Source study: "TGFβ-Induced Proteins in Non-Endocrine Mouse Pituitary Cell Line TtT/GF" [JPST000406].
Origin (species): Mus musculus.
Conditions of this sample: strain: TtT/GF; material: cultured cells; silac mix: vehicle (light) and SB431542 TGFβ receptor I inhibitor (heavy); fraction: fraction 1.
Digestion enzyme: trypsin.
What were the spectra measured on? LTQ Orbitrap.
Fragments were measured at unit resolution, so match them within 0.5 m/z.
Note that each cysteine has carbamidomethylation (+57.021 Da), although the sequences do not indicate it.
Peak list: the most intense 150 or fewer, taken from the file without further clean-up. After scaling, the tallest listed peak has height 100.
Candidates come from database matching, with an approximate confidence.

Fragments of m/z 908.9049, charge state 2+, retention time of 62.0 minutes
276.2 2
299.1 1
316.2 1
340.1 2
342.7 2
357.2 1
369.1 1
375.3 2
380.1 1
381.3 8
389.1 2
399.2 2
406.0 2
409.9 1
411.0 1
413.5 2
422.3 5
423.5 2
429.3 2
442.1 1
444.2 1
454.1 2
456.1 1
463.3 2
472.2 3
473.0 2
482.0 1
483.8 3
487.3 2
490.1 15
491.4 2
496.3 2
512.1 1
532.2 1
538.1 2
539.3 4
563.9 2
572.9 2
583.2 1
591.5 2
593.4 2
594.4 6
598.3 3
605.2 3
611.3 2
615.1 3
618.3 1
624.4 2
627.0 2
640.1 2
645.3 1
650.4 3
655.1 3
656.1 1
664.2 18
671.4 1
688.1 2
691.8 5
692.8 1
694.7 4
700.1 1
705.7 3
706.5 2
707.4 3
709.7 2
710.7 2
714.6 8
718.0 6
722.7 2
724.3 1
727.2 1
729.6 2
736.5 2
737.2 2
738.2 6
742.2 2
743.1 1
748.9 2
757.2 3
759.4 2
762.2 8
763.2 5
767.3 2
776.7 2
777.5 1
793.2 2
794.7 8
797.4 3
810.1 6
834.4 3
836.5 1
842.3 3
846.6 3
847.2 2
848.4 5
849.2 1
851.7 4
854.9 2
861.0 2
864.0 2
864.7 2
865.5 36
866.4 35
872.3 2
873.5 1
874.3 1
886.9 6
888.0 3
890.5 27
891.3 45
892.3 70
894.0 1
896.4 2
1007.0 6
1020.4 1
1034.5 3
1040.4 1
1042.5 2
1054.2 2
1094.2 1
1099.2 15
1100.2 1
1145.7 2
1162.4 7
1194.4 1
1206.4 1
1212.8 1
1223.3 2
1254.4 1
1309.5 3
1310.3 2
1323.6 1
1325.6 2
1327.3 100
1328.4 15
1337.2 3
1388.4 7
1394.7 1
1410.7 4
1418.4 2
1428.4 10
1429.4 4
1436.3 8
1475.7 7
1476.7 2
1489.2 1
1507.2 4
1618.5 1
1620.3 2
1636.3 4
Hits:
* DCLTPMGMTSENVAER[Label:13C(6)], probability 0.99
Modified residues: a heavy SILAC label on R16; Formula: C65[13C]6H119N21O28S3; Theoretical neutral mass: 1815.7897 Da; Share of listed intensity explained: 32%; From protein: 3-ketoacyl-CoA thiolase A, peroxisomal (Acaa1a, Q921H8); Species: Mus musculus; Order not fixed by the main ion series: D1-L3, P5-M6, G7-T9, S10-N12, A14-E15
Annotation: y3 at 381.3, y7 at 810.1, y10 at 1099.2, y12 at 1327.3, y12²⁺ at 664.2, y13 at 1428.4, y13²⁺ at 714.6, b3 at 389.1, b4 at 490.1, b6 at 718.0, b12 at 1337.2, b13 at 1436.3, b15 at 1636.3, y14-H2O²⁺ at 762.2, b7-H2O at 757.2, b13-H2O at 1418.4, y10 13C at 1100.2, y12 13C at 1328.4, y13 13C at 1429.4